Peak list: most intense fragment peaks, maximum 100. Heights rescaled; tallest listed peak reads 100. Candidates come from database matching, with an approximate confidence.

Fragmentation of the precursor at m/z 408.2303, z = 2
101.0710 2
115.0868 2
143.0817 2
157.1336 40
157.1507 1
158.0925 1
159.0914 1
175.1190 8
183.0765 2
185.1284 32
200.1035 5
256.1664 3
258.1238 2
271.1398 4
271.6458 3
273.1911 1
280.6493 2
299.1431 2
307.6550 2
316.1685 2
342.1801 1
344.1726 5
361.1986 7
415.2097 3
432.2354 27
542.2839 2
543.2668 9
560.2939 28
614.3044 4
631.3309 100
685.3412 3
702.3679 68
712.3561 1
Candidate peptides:
1. LAAQAWR	0.99
Monoisotopic mass: 814.4450 Da
Share of listed intensity explained: 97%
Bonds covered: 6 of 6
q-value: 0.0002
Species: Akkermansia muciniphila
Matched peaks: 631.33 y5, 702.37 y6, 157.13 a2, 185.13 b2, 560.29 y4, 432.24 y3, 543.27 y4-NH3, 175.12 y1, 361.20 y2, 344.17 y2-NH3, 200.10 internal AQ, 614.30 y5-NH3, 271.14 internal AAQ, 415.21 y3-NH3, 256.17 b3, 685.34 y6-NH3, 143.08 internal AA, 542.28 y4-H2O, 115.09 internal AA-CO, 101.07 imm(Q), 307.66 y5-NH3++, 280.65 y4++, 316.17 y5++, 258.12 internal AW, 158.09 y1-NH3, 159.09 imm(W), 342.18 internal AAQA

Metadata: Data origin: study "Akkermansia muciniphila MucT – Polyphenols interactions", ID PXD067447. In terms of species, the sample is from Akkermansia muciniphila ATCC BAA-835. Recorded for this sample: strain: MucT (ATCC BAA-835); material: cells; medium: basal medium; treatment: vehicle control; time: 21 h. The proteins underwent trypsin digestion. Note that the data were acquired on Orbitrap Exploris 480 with HCD fragmentation.